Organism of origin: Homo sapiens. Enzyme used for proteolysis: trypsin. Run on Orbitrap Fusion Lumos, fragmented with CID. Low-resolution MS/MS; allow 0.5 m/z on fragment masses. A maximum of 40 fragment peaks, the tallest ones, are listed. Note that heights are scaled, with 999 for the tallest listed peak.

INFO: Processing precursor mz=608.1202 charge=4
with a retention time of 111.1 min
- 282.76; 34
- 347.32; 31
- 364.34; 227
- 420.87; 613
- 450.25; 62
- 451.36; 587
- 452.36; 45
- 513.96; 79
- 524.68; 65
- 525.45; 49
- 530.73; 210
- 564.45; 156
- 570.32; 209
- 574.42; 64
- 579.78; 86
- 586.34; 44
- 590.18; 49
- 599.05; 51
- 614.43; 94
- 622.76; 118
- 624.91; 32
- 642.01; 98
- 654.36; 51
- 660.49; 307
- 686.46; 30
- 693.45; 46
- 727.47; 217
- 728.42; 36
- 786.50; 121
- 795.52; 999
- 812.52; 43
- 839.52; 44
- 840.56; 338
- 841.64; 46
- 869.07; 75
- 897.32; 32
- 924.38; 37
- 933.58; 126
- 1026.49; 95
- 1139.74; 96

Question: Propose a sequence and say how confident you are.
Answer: [+304.2071]-PVILLPEDTPPFLELK[+304.2071], confident, 99%

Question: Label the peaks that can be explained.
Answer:
mz,ion
282.76,y2++
347.32,y3++
364.34,b4++
420.87,b5++
451.36,y1+
452.36,y1+ iso1
564.45,y2+
574.42,y7++
586.34,a3+
614.43,b3+
624.91,y8++
642.01,b9++
693.45,y3+
727.47,b4+
728.42,b4+ iso1
786.50,y11-H2O++
795.52,y11++
840.56,b5+
841.64,b5+ iso1
869.07,b13++
933.58,b14++

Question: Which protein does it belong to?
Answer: DNA mismatch repair protein Msh6 (MSH6, P52701), residues 1077 to 1092.

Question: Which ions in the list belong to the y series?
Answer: y1, y2, y3, y7, y8 and y11.